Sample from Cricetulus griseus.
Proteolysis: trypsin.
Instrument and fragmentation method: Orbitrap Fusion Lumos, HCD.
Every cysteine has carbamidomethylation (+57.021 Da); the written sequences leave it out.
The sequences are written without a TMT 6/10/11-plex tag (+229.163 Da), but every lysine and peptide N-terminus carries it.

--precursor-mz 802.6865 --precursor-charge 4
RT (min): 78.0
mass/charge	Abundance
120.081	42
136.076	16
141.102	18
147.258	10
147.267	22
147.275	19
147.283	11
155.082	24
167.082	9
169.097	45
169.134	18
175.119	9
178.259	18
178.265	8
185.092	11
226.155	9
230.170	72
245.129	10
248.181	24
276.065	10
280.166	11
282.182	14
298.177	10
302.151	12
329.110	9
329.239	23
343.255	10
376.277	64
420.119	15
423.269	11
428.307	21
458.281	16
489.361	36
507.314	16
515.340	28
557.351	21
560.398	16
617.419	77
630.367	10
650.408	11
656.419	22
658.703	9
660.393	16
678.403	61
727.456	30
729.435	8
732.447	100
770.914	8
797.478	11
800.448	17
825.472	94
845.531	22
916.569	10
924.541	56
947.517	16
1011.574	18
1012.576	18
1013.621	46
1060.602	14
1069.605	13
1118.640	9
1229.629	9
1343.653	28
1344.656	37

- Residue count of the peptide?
  A total of 27 residues.

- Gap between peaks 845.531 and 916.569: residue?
  The observed gap, 71.038, agrees with the residue mass of alanine (A), 71.037.

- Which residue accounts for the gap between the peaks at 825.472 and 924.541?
  The gap equals 99.069 and corresponds to valine (V), which has a residue mass of 99.068.

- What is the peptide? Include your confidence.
  VVSYFVSGCDPSIMGIGPVPAIN[Deamidated]GALK
ID confidence: 0.99

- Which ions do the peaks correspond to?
  376.277 -> y_1, 489.361 -> y_2, 560.398 -> y_3, 617.419 -> y_4, 732.447 -> y_5, 845.531 -> y_6, 423.269 -> y_6(2+), 916.569 -> y_7, 1013.621 -> y_8, 507.314 -> y_8(2+), 329.239 -> b_1, 428.307 -> b_2, 515.340 -> b_3, 678.403 -> b_4, 825.472 -> b_5, 924.541 -> b_6, 1011.574 -> b_7, 1343.653 -> b_10, 660.393 -> b_4-18, 650.408 -> a_4, 797.478 -> a_5, 141.102 -> PA-28 internal, 155.082 -> GP internal, 167.082 -> PS-18 internal, 169.097 -> PA internal, 185.092 -> PS internal, 276.065 -> CD internal, 280.166 -> PSI-18 internal, 282.182 -> PAI internal, 298.177 -> PSI internal, 420.119 -> SGCD internal, 120.081 -> immonium F, 136.076 -> immonium Y, 230.170 -> cleaved tag, 1012.576 -> b_7+i, 1344.656 -> b_10+i

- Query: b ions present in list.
  b1, b2, b3, b4, b5, b6, b7 and b10.

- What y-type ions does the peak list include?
  y1, y2, y3, y4, y5, y6, y7 and y8.

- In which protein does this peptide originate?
  Unconventional myosin-Vb (I79_013090, G3HQI8), residues 1891 to 1917 (not unique: other genes encoding it, 1).

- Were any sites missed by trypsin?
  Count: 0.